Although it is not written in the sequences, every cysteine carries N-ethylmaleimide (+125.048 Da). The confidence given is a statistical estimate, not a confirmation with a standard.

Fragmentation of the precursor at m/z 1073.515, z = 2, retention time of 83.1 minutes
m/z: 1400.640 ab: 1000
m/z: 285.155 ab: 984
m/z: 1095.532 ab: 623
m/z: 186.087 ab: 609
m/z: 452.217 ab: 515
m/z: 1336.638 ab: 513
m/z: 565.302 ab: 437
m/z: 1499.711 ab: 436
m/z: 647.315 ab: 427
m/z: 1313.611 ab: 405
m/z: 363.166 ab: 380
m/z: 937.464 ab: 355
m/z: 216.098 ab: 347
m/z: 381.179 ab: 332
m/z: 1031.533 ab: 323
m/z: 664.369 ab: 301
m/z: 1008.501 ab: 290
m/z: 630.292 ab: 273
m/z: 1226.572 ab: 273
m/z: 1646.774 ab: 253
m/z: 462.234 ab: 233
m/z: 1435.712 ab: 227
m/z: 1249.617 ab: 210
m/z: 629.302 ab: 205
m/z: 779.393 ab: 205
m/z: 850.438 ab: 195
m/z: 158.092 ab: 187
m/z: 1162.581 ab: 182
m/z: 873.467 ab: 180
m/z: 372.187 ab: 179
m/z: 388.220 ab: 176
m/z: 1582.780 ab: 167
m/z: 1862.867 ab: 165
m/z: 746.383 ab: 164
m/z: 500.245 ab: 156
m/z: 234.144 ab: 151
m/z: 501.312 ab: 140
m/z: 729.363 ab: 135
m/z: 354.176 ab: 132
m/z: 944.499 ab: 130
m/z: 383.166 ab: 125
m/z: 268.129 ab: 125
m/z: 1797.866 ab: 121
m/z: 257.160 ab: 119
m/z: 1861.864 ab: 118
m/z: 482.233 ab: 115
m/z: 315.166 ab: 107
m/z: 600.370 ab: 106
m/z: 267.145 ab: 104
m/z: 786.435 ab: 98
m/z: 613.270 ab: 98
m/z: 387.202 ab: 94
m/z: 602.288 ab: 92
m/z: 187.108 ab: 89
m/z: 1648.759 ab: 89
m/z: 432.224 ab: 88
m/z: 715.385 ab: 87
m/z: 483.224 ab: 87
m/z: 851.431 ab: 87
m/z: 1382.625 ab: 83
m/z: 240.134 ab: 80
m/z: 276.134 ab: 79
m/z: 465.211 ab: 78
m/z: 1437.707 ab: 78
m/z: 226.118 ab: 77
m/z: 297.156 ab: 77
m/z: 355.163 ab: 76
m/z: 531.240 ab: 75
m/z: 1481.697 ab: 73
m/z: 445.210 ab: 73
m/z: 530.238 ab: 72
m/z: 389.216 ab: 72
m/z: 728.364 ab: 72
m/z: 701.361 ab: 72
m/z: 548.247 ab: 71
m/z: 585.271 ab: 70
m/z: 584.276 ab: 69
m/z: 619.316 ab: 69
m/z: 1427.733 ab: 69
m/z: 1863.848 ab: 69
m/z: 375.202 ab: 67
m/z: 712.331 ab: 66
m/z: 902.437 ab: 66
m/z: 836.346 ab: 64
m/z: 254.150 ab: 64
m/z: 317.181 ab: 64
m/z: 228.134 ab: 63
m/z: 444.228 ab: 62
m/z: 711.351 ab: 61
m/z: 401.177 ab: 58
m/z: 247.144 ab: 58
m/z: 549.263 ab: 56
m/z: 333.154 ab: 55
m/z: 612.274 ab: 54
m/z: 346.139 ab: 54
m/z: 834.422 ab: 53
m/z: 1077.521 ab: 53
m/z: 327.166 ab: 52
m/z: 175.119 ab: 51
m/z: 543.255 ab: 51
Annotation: {"158.092": "a2", "186.087": "b2", "187.108": "internal VS", "216.098": "internal SQ", "234.144": "y2", "247.144": "internal FV", "257.160": "a3", "267.145": "b3-H2O", "268.129": "b3-NH3", "276.134": "internal QF", "285.155": "b3", "297.156": "internal VSQ-H2O", "315.166": "internal VSQ", "317.181": "y3-CH4SO", "354.176": "b4-H2O", "355.163": "b4-NH3", "363.166": "y3-H2O", "372.187": "b4", "375.202": "internal QFV", "381.179": "y3", "388.220": "y4-CH4SO", "452.217": "y4", "462.234": "internal VSQF", "482.233": "b5-H2O", "483.224": "b5-NH3", "500.245": "b5", "565.302": "y5", "600.370": "y6-CH4SO", "619.316": "a6", "629.302": "b6-H2O", "630.292": "b6-NH3", "647.315": "b6", "664.369": "y6", "729.363": "b7-NH3", "746.383": "b7", "779.393": "y7", "786.435": "y8-CH4SO", "850.438": "y8", "873.467": "y9-CH4SO", "902.437": "b9-H2O", "937.464": "y9", "944.499": "y10-CH4SO", "1008.501": "y10", "1031.533": "y11-CH4SO", "1077.521": "y11-H2O", "1095.532": "y11", "1162.581": "y12-CH4SO", "1226.572": "y12", "1313.611": "y13", "1336.638": "y14-CH4SO", "1382.625": "y14-H2O", "1400.640": "y14", "1435.712": "y15-CH4SO", "1481.697": "y15-H2O", "1499.711": "y15", "1582.780": "y16-CH4SO", "1646.774": "y16", "1797.866": "y18-CH4SO", "1861.864": "y18", "1862.867": "y18 M+1"}
Interpretation: NAVSQFVSSMSASADVLAM[Oxidation]SK (high)
Elemental formula: C89H148N24O33S2
Explained intensity: 82%
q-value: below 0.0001
From protein: Cytochrome b-c1 complex subunit Rieske, mitochondrial (Uqcrfs1, P20788)
Taxon: Rattus norvegicus
Precursor neutral mass: 2145.015 Da
Order taken from the database: N1-A2, S20-K21

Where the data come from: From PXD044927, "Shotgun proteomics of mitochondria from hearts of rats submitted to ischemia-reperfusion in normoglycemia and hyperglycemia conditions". Species: Rattus norvegicus. Sample conditions: material: cardiac mitochondria; treatment: ex vivo ischemia-reperfusion; medium: hyperglycemic Krebs-Henseleit buffer. Proteins were proteolysed with trypsin. Spectra from Q Exactive HF.